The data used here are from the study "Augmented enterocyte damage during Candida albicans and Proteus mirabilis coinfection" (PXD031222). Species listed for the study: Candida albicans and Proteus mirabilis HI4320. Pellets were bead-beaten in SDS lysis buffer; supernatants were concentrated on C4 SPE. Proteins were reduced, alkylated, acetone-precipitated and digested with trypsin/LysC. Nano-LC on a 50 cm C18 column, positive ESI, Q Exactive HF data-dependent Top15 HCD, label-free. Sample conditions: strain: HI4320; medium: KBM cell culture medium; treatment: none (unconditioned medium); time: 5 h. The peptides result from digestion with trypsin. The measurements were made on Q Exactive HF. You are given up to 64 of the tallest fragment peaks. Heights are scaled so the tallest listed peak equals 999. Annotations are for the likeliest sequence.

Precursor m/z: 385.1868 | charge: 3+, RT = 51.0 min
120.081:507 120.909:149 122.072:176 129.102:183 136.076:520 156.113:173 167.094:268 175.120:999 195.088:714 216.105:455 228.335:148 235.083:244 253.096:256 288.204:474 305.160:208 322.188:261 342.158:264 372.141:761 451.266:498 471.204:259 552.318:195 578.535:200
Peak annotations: 175.12 y1, 288.20 y2, 451.27 y3, 552.32 y4, 195.09 b2, 342.16 b3, 471.20 b4, 167.09 a2, 120.08 immonium F, 136.08 immonium Y
Peptide: GHFEMTYLR
Confidence in the match: very high, 99%
Modifications: none
Chemical formula: C52H76N14O14S
Explained intensity: 59%
Protein: Two-component system response regulator (Sigma-54 interacting regulator) (PMI1872, B4EZW0)
Taxon: Proteus mirabilis
Order not shown by the fragments: G1-H2